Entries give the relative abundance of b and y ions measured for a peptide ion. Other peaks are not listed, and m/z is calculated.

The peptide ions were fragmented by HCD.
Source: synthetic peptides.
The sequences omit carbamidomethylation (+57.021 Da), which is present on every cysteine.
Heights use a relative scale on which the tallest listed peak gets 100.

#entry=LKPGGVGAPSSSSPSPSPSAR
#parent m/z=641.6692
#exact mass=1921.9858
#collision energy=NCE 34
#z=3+
#peak_mz;intensity;annotation
175.119;13;y1
215.624;5;y4^2
242.186;8;b2
307.666;23;y6^2
351.182;4;y7^2
399.709;16;y8^2
430.241;19;y4
443.225;3;y9^2
517.273;11;y5
614.326;70;y6
680.409;8;b8
701.358;31;y7
747.383;6;b17^2
798.410;100;y8
885.442;10;y9
972.474;9;y10
1125.590;12;b13

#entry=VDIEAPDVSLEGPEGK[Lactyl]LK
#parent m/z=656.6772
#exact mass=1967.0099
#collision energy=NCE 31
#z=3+
#peak_mz;intensity;annotation
147.113;77;y1
215.103;28;b2
260.197;14;y2
328.187;29;b3
372.219;46;y6^2
400.729;12;y7^2
457.229;45;b4
460.313;4;y3
517.334;33;y4
528.266;41;b5
565.309;4;y10^2
625.319;1;b6
672.356;1;y12^2
740.346;20;b7
743.430;78;y6
756.401;11;y14^2
800.451;100;y7
839.415;14;b8
854.917;7;b16^2
926.447;20;b9
929.494;40;y8
1042.578;8;y9
1129.610;5;y10
1225.595;5;b12
1228.678;4;y11

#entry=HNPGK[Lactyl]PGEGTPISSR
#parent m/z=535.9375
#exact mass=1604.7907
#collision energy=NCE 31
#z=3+
#peak_mz;intensity;annotation
175.119;30;y1
203.595;1;b4^2
252.109;60;b2
262.151;6;y2
280.164;44;y5^2
303.653;14;b5^2
349.183;16;y3
380.690;16;b7^2
445.212;4;b8^2
462.267;12;y4
500.757;13;y10^2
524.246;2;b10^2
559.320;100;y5
606.299;81;b5
660.367;8;y6
703.352;1;b6
717.389;36;y7
760.374;3;b7
846.432;8;y8
889.416;3;b8
903.453;12;y9
946.438;5;b9
1000.506;16;y10
1047.485;3;b10

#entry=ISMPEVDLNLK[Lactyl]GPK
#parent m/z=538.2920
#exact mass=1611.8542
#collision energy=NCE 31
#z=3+
#peak_mz;intensity;annotation
147.113;57;y1
151.097;11;y3^2
201.123;75;b2
244.166;23;y2
251.155;11;y4^2
301.187;77;y3
307.697;18;y5^2
421.261;2;y7^2
501.303;100;y4
558.259;27;b5
614.387;49;y5
641.356;31;y11^2
728.430;97;y6
750.392;1;y13^2
772.355;17;b7
841.514;25;y7
885.439;8;b8
956.541;16;y8
999.482;1;b9
1055.609;6;y9
1112.566;1;b10
1184.652;1;y10
1281.705;2;y11

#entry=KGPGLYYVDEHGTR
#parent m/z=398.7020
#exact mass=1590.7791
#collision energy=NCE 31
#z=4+
#peak_mz;intensity;annotation
175.119;38;y1
186.124;4;b2
235.627;13;y4^2
276.167;1;y2
300.148;23;y5^2
333.188;24;y3
340.198;34;b4
357.662;41;y6^2
380.509;2;y9^3
390.208;5;b7^2
407.196;61;y7^2
418.203;3;y10^3
437.211;1;y11^3
453.282;67;b5
470.247;19;y4
488.728;100;y8^2
497.256;4;b9^2
570.259;13;y9^2
599.290;19;y5
616.345;29;b6
714.317;65;y6
779.409;4;b7
813.385;18;y7
976.448;2;y8

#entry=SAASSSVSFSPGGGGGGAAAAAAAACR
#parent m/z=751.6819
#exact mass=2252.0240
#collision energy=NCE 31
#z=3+
#peak_mz;intensity;annotation
159.076;59;b2
175.119;74;y1
230.114;24;b3
239.116;2;y4^2
317.146;19;b4
335.150;20;y2
406.187;17;y3
477.224;36;y4
491.210;12;b6
537.759;22;y13^2
548.261;54;y5
590.278;34;b7
594.781;8;y15^2
619.298;73;y6
671.818;49;y17^2
677.310;8;b8
690.335;100;y7
715.334;1;y18^2
761.372;36;y8
788.868;35;y19^2
824.378;9;b9
832.409;76;y9
903.447;2;y10
925.434;4;y22^2
960.468;7;y11
1017.489;30;y12
1074.511;19;y13
1083.503;5;y26^2
1122.506;9;b13
1188.554;8;y15
1245.575;19;y16
1342.628;3;y17
1350.592;2;b17
1429.660;8;y18
1705.778;1;b22

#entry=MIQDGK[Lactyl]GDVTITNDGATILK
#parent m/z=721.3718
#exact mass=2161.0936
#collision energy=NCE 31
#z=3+
#peak_mz;intensity;annotation
147.113;34;y1
187.144;26;y3^2
245.132;18;b2
260.197;34;y2
373.181;55;b6^2
373.281;8;y3
416.232;1;y8^2
459.205;17;b8^2
466.756;1;y9^2
474.329;9;y4
488.217;22;b4
545.366;8;y5
559.263;10;b10^2
602.387;23;y6
623.356;3;y12^2
717.414;21;y7
745.355;16;b6
802.376;5;b7
831.457;38;y8
917.403;26;b8
932.505;100;y9
1045.589;8;y10
1117.519;13;b10
1331.651;1;b12
1417.753;3;y14

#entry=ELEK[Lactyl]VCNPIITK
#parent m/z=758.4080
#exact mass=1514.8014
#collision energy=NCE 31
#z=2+
#peak_mz;intensity;annotation
147.113;40;y1
243.134;66;b2
248.160;100;y2
361.245;71;y3
372.177;16;b3
472.765;2;y8^2
474.329;2;y4
571.381;81;y5
572.293;27;b4
671.361;6;b5
685.424;44;y6
1042.487;1;b8
1369.703;2;b11

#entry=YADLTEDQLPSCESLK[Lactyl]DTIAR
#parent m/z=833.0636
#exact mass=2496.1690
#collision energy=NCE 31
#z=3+
#peak_mz;intensity;annotation
175.119;56;y1
235.108;42;b2
246.156;77;y2
350.135;61;b3
359.240;27;y3
388.219;12;y6^2
444.761;4;y7^2
460.288;43;y4
463.219;22;b4
564.266;19;b5
575.315;96;y5
632.814;1;y10^2
693.309;12;b6
775.431;100;y6
808.336;11;b7
888.515;33;y7
936.395;27;b8
961.938;1;b16^2
975.547;61;y8
1104.589;37;y9
1146.531;5;b10

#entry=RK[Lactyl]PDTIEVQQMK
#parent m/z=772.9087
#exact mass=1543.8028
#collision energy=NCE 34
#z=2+
#peak_mz;intensity;annotation
147.113;21;y1
278.153;29;y2
357.224;12;b2
392.222;6;b6^2
406.212;12;y3
456.743;20;b7^2
506.277;9;b8^2
534.270;10;y4
569.304;30;b4
570.306;8;b9^2
633.339;14;y5
634.336;9;b10^2
670.352;18;b5
699.856;2;b11^2
762.381;6;y6
783.436;29;b6
875.466;1;y7
912.479;100;b7
976.513;7;y8
1011.547;48;b8
1091.540;1;y9
1139.605;58;b9
1188.593;8;y10
1267.664;33;b10
1388.709;3;y11
1398.705;13;b11

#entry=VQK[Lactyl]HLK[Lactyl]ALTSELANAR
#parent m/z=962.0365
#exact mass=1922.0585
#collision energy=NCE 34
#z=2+
#peak_mz;intensity;annotation
175.119;30;y1
228.134;13;b2
246.156;5;y2
360.199;13;y3
428.250;40;b3
431.236;11;y4
544.320;21;y5
565.309;38;b4
673.363;6;y6
678.393;24;b5
748.415;31;y13^2
760.395;23;y7
848.473;21;y14^2
861.442;52;y8
878.509;26;b6
949.547;20;b7
974.527;40;y9
1045.564;84;y10
1062.631;8;b8
1245.680;100;y11
1358.764;71;y12
1495.823;40;y13
1695.939;8;y14